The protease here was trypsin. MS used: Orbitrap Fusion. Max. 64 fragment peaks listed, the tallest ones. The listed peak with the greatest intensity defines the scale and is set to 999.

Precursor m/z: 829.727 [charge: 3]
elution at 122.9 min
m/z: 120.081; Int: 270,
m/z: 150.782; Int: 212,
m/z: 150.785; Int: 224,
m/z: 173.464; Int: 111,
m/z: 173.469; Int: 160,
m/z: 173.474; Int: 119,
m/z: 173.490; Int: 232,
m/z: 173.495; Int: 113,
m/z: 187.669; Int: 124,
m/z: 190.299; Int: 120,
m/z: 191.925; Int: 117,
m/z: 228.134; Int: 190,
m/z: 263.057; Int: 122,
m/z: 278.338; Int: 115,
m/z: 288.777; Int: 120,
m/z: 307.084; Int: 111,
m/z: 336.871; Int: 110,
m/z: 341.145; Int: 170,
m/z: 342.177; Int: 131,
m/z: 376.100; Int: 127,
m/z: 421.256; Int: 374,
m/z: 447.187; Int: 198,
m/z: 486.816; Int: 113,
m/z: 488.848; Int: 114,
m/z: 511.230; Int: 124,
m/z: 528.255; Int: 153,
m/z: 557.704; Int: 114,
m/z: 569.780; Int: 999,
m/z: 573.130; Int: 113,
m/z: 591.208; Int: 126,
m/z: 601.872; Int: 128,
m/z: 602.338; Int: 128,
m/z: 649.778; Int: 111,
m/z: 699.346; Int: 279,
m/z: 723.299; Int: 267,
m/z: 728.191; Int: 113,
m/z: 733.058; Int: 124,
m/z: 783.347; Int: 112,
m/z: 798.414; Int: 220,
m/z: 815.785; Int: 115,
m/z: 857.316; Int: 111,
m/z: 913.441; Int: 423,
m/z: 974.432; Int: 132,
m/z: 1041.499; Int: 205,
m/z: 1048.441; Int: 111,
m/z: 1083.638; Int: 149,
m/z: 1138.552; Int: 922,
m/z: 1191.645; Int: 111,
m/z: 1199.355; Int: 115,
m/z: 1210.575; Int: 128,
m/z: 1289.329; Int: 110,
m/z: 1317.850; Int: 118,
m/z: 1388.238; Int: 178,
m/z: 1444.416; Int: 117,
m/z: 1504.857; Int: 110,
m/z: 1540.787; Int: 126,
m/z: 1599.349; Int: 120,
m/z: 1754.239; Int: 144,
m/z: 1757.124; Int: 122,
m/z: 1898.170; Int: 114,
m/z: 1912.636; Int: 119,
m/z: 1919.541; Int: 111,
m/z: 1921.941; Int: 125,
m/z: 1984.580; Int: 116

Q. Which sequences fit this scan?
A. NLNWPYGEFEVPQDVYDVFR
Probability correct: 99%

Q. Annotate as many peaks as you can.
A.
421.26,y(3)+
699.35,y(5)+
798.41,y(6)+
913.44,y(7)+
1041.50,y(8)+
1138.55,y(9)+
569.78,y(9)++
228.13,b(2)+
342.18,b(3)+
528.26,b(4)+
974.43,b(8)+
511.23,b(4)-NH3+
341.15,internal PQD
447.19,internal PYGE
723.30,internal PYGEFE
120.08,F immonium

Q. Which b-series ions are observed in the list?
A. b2, b3, b4 and b8.

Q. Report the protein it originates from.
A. transketolase (CHLRE_02g080200v5, A8IAN1), residues 330 to 349.

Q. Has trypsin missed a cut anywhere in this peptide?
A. Zero missed sites.